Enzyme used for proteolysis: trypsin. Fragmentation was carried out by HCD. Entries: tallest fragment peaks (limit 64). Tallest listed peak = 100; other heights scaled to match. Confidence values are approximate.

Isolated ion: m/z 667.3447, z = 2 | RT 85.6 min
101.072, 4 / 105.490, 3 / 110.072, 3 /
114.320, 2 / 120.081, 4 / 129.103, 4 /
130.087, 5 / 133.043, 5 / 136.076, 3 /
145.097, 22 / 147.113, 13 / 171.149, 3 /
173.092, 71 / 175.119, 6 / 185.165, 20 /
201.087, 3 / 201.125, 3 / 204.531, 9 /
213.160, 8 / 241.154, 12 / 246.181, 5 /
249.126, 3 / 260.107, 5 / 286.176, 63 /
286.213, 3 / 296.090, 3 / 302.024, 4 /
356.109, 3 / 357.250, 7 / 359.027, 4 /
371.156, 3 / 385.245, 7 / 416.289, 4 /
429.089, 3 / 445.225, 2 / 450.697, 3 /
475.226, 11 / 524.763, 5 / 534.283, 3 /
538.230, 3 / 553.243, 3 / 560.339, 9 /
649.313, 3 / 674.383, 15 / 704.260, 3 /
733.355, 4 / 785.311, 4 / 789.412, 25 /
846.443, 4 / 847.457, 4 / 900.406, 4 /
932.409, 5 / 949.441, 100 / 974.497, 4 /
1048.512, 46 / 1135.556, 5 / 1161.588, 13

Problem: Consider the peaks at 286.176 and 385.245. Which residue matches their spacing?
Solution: Delta = 99.069; match: valine (V) (residue mass 99.068).

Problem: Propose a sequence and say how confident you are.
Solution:
* TALVC[+57.0215]DNGSGLVK (confident)

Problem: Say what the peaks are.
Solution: 129.103: y1-18; 130.087: y1-17; 133.043: Imm-C(cam); 145.097: a2; 147.113: y1; 173.092: b2; 185.165: internal LV-28; 213.160: internal LV; 246.181: y2; 260.107: internal VC[+57.0215]; 286.176: b3; 357.250: a4; 385.245: b4; 416.289: y4; 475.226: y9(2+); 524.763: y10(2+); 560.339: y6; 674.383: y7; 789.412: y8; 932.409: y9-17; 949.441: y9; 1048.512: y10; 1161.588: y11

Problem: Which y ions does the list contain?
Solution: y1, y2, y4, y6, y7, y8, y9, y10 and y11.

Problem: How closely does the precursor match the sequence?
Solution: Theoretical m/z = 667.3427, thus error = +3.1 ppm.

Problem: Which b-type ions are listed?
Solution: b2, b3 and b4.

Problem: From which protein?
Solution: Actin, alpha skeletal muscle (ACTA1, P68133), residues 8 to 20 (shared; other genes: 1).